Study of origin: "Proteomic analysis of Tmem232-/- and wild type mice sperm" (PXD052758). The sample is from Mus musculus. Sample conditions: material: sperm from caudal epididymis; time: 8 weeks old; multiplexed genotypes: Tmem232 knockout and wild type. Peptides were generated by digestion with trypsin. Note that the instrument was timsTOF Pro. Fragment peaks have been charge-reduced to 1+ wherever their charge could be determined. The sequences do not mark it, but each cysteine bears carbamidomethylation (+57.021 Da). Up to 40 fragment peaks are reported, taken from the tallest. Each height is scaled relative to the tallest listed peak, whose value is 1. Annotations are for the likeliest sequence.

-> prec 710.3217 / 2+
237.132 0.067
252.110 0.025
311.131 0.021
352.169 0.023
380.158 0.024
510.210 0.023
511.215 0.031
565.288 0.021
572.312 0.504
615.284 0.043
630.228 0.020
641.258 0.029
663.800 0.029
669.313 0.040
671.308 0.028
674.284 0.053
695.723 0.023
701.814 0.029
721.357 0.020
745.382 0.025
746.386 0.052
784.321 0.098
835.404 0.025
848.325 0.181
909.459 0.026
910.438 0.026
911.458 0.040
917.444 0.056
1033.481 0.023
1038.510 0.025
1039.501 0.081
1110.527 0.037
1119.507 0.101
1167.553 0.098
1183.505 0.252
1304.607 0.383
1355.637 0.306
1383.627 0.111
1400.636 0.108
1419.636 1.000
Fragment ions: 237.13 b2, 572.31 y6, 701.81 parent-NH3++, 784.32 b7-CH4SO, 848.33 b7, 917.44 y9-CH4SO, 1119.51 y11-CH4SO, 1183.51 y11, 1419.64 parent
Potential peptides:
1. HVSDM[Oxidation]FDPSVGGR, 0.60